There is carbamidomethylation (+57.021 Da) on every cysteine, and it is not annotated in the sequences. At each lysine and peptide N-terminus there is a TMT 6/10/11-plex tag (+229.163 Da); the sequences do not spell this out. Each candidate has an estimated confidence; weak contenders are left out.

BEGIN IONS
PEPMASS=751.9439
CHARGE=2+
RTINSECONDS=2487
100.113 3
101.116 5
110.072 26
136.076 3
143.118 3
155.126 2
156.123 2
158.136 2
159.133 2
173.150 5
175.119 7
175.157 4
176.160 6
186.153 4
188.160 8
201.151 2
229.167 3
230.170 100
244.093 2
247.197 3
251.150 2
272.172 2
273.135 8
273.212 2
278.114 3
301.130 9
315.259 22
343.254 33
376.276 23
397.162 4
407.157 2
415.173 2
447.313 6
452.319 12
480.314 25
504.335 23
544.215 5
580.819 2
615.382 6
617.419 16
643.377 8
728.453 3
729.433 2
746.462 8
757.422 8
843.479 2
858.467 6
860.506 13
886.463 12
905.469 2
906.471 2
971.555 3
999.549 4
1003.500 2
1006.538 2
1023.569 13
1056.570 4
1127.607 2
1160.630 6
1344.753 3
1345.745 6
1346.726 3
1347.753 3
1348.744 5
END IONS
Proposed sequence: LHYNELGAK [confident, 99%]
Chemical formula: C63[13C]8H113N15[15N]2O18
Backbone bonds with an ion: 8 of 8
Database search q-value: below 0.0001
From protein: Dystrophin (Dmd, P11531)
Precursor neutral mass: 1501.873 Da
Fragment matches: immonium H = 110.072, immonium Y = 136.076, whole tag = 230.170, internal NE = 244.093, internal HY-CO = 273.135, internal YN = 278.114, internal HY = 301.130, a1 = 315.259, b1 = 343.254, y1 = 376.276, internal YNE = 407.157, internal HYN = 415.173, y2 = 447.313, a2 = 452.319, b2 = 480.314, y3 = 504.335, internal HYNE = 544.215, y8++ = 580.819, a3 = 615.382, y4 = 617.419, b3 = 643.377, y5-H2O = 728.453, y5-NH3 = 729.433, y5 = 746.462, b4 = 757.422, y6-NH3 = 843.479, a5 = 858.467, y6 = 860.506, b5 = 886.463, a6 = 971.555, b6 = 999.549, y7-NH3 = 1006.538, y7 = 1023.569, b7 = 1056.570, b8 = 1127.607, y8 = 1160.630

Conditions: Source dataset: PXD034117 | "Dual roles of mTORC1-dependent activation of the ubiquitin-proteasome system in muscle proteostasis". The specimen is from Mus musculus. Sample details: material: skeletal muscle. Digestion was done with trypsin. For these measurements the instrument was Q Exactive HF.